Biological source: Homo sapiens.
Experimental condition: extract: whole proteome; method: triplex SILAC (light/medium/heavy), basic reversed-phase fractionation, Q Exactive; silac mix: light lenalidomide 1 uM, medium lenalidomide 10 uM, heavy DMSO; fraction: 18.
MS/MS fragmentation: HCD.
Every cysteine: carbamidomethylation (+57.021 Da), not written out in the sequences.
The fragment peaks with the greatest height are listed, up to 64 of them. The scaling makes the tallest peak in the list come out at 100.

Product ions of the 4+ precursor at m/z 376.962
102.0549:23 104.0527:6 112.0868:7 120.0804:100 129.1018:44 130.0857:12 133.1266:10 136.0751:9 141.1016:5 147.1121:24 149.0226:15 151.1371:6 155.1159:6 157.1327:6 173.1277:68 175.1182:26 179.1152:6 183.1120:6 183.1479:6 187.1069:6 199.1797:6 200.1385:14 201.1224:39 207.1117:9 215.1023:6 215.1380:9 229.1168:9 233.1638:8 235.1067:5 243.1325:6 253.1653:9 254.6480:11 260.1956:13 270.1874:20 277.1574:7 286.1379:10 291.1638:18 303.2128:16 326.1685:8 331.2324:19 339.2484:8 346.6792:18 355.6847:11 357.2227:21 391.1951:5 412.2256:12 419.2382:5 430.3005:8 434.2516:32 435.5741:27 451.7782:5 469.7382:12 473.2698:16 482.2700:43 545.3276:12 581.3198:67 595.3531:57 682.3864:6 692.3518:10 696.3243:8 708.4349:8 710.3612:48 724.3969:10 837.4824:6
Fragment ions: y1 = 175.1182, y2 = 303.2128, y3 = 434.2516, y4 = 581.3198, y4²⁺ = 291.1638, y5 = 710.3612, y5²⁺ = 355.6847, y6²⁺ = 412.2256, y7²⁺ = 469.7382, y10³⁺ = 435.5741, y11³⁺ = 473.2698, b2 = 201.1224, b3 = 357.2227, b3²⁺ = 179.1152, b6 = 682.3864, y5-H2O = 692.3518, y5-H2O²⁺ = 346.6792, b2-H2O = 183.1120, a2 = 173.1277, int(IE-CO) = 215.1380, int(LD) = 229.1168, int(IE) = 243.1325, int(PLD) = 326.1685, int(RPLD) = 482.2700, immonium E = 102.0549, immonium M = 104.0527, immonium R-NH3 = 112.0868, immonium F = 120.0804
Best candidate: SLRPLDIEFMKR (99%)
Elemental formula: C67H113N19O18S
Calculated mass: 1503.8232 Da
Share of listed intensity explained: 61%
Bond coverage: 10 of 11
Precursor neutral mass: 1503.819 Da